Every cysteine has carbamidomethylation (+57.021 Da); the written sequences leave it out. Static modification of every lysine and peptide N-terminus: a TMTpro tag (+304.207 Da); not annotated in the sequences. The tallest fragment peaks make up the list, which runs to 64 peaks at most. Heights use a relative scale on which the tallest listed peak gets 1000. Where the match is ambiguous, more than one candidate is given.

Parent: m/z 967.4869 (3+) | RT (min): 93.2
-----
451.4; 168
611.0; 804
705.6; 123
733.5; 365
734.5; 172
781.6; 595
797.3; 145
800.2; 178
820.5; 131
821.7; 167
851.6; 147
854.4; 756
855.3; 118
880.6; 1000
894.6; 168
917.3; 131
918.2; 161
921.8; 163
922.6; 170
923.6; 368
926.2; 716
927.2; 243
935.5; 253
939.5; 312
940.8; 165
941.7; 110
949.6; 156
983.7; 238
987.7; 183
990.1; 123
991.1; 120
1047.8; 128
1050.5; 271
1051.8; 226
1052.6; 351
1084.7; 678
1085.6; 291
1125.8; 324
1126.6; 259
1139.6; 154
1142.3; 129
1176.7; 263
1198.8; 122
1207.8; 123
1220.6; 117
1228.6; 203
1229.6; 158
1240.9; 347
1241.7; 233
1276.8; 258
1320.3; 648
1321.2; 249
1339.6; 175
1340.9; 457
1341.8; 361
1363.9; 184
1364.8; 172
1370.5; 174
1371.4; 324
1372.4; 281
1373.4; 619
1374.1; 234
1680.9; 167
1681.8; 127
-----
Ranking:
1. SLLDSDDSSDLLDFALSASRPESR | 90%
Modified residues: only the fixed ones; Chemical formula: C116[13C]7H199N31[15N]2O47; Backbone bonds with an ion: 9 of 23; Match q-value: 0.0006
Annotated peaks: y11(2+) 611.0, b4 733.5, b4+i 734.5, y14(2+) 781.6, b5 820.5, y17(2+) 926.2, b6 935.5, y18(2+) 983.7, b7 1050.5, y20(2+) 1084.7, y21(2+) 1142.3, y11 1220.6, b22(2+) 1320.3, b10 1339.6, b23(2+) 1363.9, b13 1680.9, b13+i 1681.8

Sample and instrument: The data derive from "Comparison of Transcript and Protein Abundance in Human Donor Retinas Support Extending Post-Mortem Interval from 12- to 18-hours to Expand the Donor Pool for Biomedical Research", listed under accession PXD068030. Biological source: Homo sapiens. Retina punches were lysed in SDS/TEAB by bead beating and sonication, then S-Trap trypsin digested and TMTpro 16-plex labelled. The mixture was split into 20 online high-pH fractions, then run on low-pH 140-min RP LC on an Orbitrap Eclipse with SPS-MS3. Protein digestion was performed with trypsin. Instrument: Orbitrap Eclipse; fragmentation: CID. Fragment tolerance: 0.5 m/z.